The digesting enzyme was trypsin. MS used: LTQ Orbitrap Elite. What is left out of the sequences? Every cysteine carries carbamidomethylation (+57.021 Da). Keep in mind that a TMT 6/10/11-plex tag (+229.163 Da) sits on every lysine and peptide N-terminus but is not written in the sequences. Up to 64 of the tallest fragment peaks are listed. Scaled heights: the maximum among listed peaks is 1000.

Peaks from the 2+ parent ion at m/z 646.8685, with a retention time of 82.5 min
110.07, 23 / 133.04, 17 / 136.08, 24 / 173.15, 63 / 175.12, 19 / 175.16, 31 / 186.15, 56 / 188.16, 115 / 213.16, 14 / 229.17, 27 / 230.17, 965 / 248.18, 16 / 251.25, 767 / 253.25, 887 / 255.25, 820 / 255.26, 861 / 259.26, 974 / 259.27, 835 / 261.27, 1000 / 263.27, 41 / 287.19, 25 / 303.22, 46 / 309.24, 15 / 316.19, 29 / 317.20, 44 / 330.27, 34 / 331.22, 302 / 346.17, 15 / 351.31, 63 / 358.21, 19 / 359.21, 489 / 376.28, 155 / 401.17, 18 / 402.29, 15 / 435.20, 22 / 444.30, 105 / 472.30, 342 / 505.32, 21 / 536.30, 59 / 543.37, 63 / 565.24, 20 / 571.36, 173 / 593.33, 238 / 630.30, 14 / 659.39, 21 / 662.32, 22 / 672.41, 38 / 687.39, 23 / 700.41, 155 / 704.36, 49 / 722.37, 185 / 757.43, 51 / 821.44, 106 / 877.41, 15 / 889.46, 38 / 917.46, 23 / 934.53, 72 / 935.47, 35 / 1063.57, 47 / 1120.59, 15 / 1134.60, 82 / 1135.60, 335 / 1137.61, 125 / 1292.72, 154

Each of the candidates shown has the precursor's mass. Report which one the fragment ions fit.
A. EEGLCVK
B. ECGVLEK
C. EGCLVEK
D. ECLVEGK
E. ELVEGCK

ELVEGCK, choice E. Number of matched b and y ions: 4 for A, 5 for B, 5 for C, 4 for D and 12 for E.

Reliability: 0.99
Peak annotations:
m/z 376.28: y1
m/z 536.30: y2
m/z 593.33: y3
m/z 722.37: y4
m/z 821.44: y5
m/z 934.53: y6
m/z 359.21: b1
m/z 472.30: b2
m/z 571.36: b3
m/z 700.41: b4
m/z 757.43: b5
m/z 917.46: b6
m/z 704.36: y4-H2O
m/z 331.22: a1
m/z 444.30: a2
m/z 543.37: a3
m/z 672.41: a4
m/z 889.46: a6
m/z 1292.72: prec
m/z 133.04: Imm-C(cam)
m/z 230.17: cleaved tag